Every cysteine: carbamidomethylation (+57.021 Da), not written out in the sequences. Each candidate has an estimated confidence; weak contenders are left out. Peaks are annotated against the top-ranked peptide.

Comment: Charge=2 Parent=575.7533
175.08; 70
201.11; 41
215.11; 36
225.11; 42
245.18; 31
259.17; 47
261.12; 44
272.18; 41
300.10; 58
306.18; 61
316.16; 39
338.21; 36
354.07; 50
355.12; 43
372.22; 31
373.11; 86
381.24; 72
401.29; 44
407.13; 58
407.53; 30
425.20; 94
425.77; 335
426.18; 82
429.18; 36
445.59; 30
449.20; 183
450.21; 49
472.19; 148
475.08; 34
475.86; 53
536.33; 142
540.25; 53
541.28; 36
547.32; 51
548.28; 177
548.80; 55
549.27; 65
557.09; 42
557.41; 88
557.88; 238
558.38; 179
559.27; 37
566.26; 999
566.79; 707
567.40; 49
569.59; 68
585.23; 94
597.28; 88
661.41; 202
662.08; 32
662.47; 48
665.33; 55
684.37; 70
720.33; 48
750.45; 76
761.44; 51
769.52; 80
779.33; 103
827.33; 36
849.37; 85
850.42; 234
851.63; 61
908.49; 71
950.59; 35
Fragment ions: 175.08 [y1] | 215.11 [a2] | 225.11 [b2-18] | 306.18 [y2] | 354.07 [b3-18] | 372.22 [b3] | 407.13 [y3] | 536.33 [y4] | 566.26 [prec-18(2+)] | 597.28 [b5-18] | 665.33 [y5] | 761.44 [y6-18] | 779.33 [y6] | 827.33 [b7-18] | 908.49 [y7]
Match: ELENEETMR
Confidence: very strong, 99%
Next best: nothing close
Modifications: none
Chemical formula: C45H75N13O20S
Calculated mass: 1149.4972 Da
Precursor mass error: -4.5 ppm
Explained intensity: 29%
Bond coverage: 7 of 8
Protein match: Calcineurin-like phosphoesterase domain-containing protein (AB1Y20_015091, A0AB34JZD4)
Location: 740-748
Measured neutral mass: 1149.492 Da

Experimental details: Sample species: Prymnesium parvum. The sample: strain: 12B1; material: lyophilized cell pellet; extract: tryptic peptides (urea/SDS lysate). Protease for the digest: trypsin. Tandem mass spectra were obtained on Orbitrap Fusion by means of CID fragmentation. Expect fragment mass errors of up to 0.5 m/z.